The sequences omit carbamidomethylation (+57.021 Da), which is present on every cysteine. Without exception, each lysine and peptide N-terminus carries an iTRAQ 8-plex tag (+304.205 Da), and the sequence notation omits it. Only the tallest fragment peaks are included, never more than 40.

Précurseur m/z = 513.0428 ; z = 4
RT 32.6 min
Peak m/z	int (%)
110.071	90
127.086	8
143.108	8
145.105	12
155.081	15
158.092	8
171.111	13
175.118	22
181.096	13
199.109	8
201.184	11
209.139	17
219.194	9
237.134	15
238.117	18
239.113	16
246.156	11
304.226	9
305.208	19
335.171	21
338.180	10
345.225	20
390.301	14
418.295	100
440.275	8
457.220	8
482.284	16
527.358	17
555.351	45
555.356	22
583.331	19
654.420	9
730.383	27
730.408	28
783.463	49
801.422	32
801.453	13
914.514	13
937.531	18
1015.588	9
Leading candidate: LHVEPGPTLAFTHVAR (near certain, 99%)
Modifications: only the fixed ones | Monoisotopic mass: 2048.1474 Da | Error: -2.6 ppm | Backbone bonds with an ion: 14 of 15 | Organism: Felis catus | Observed mass: 2048.142 Da
Peak labels:
110.071: imm. H
127.086: int. PG-CO
155.081: int. PG
158.092: y1-NH3
171.111: int. VA
175.118: y1
181.096: int. PT-H2O
199.109: int. PT
209.139: int. HV-CO
237.134: int. HV
239.113: int. TH
246.156: y2
338.180: int. THV
345.225: y3
390.301: a1
418.295: b1
457.220: int. AFTH
482.284: y4
527.358: a2
555.356: b2
583.331: y5
654.420: b3
730.408: y6
783.463: b4
801.422: y7
914.514: y8
937.531: b6
1015.588: y9

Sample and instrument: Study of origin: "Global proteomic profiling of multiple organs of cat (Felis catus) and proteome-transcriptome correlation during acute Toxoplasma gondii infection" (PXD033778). Origin (species): Felis catus. Experimental condition: time: 7 days post-infection. Proteins were cut into peptides with trypsin. Instrument = TripleTOF 5600.